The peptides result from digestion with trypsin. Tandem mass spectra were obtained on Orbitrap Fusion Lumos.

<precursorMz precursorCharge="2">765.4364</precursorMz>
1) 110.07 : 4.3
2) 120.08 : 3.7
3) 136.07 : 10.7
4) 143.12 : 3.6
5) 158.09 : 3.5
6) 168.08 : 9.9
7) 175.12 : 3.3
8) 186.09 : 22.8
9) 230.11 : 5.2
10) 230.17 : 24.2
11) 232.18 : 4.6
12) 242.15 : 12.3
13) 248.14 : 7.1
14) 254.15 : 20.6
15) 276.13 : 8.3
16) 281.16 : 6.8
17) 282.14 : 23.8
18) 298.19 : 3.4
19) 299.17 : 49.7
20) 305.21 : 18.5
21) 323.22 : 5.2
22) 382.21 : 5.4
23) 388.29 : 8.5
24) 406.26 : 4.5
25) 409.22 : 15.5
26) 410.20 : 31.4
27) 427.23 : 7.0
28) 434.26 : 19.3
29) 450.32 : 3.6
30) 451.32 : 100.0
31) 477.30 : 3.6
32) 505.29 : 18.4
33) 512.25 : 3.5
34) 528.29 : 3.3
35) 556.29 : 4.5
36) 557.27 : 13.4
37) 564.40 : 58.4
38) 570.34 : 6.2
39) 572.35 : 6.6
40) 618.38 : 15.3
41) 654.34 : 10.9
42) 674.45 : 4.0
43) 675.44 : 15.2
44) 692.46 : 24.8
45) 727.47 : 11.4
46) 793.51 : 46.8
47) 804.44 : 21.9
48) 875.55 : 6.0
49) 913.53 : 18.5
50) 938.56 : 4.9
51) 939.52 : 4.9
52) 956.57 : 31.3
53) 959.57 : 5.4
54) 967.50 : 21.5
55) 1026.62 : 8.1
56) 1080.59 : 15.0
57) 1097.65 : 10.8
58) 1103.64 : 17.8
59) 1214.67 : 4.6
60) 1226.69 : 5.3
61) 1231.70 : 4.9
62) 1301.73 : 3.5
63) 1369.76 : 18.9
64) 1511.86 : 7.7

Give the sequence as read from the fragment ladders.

The precursor at m/z 765.4364, charge 2+, has a neutral mass of 1528.858 Da.

From a start of water plus a proton (19.018), the y ions read from the C-terminal end:
y1 451.32: +432.30 = K(+304.21)
y2 564.40: +113.08 = L/I
y3 692.46: +128.06 = Q
y4 793.51: +101.05 = T
y5 956.57: +163.06 = Y
y6 1103.64: +147.07 = F
y7 1231.70: +128.06 = Q
Last y -> MH+ (whole peptide): 298.17 = a stretch of undetermined residues

b ladder, starting at 1.007 for a proton, read from the N-terminus:
b2 186.09: +185.08 = a gap, perhaps A + N, or G + Q
b3 299.17: +113.08 = L/I
b4 427.23: +128.06 = Q

Reading, N- to C-terminus: <gap 185.08>LQFYTQLK(tmtpro) (unresolved stretches are given as masses). L = Leu or Ile.

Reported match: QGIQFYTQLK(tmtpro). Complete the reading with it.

185.08 = QG (calculated 185.080)
Whole peptide: calculated 1528.857 Da, measured 1528.858.

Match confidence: secure, 99%
Annotation:
F immonium	120.08
Y immonium	136.07
a2	158.09
b2-H2O	168.08
b2	186.09
int(TQ)	230.11
int(IQ)	242.15
int(QF-CO)	248.14
int(QF)	276.13
b3-H2O	281.16
b3-NH3	282.14
b3	299.17
intact tag	305.21
b4-H2O	409.22
b4-NH3	410.20
b4	427.23
y1	451.32
b5-H2O	556.29
b5-NH3	557.27
y2	564.40
y3-H2O	674.45
y3-NH3	675.44
y3	692.46
y4	793.51
y5-H2O	938.56
y5	956.57
y6	1103.64
y7-NH3	1214.67
y7	1231.70